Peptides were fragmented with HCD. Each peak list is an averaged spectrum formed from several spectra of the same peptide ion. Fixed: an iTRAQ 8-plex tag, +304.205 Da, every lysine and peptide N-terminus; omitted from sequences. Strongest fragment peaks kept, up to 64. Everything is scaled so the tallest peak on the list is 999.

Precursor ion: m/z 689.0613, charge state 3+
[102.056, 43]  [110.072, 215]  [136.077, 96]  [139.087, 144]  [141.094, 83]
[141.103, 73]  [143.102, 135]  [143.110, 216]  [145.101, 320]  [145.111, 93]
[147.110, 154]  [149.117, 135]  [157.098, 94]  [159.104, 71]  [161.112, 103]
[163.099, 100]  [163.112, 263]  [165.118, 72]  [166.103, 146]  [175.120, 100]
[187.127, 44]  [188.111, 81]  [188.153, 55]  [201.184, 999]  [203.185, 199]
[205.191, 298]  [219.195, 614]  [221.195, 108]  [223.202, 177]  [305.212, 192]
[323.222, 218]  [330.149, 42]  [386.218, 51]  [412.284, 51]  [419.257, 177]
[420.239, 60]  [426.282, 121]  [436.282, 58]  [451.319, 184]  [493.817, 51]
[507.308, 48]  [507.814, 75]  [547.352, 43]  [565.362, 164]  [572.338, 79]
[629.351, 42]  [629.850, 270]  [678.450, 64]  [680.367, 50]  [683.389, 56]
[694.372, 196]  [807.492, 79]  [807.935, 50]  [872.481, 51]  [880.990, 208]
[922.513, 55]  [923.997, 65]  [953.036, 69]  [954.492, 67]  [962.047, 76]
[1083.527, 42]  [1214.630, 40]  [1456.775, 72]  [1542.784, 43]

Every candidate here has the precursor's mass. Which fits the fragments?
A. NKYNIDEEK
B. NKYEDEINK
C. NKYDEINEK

B: NKYEDEINK. For the b and y ions, the match counts are 6 for A, 13 for B and 8 for C.

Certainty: confident
Explained peaks: 102.06 -> imm. E; 136.08 -> imm. Y; 305.21 -> intact tag; 419.26 -> b1+; 426.28 -> b2++; 451.32 -> y1+; 507.81 -> b3++; 547.35 -> y2-H2O+; 565.36 -> y2+; 572.34 -> b4++; 629.85 -> b5++; 678.45 -> y3+; 683.39 -> precursor-NH3+++; 694.37 -> b6++; 807.49 -> y4+; 807.94 -> b8++; 922.51 -> y5+; 1214.63 -> y7+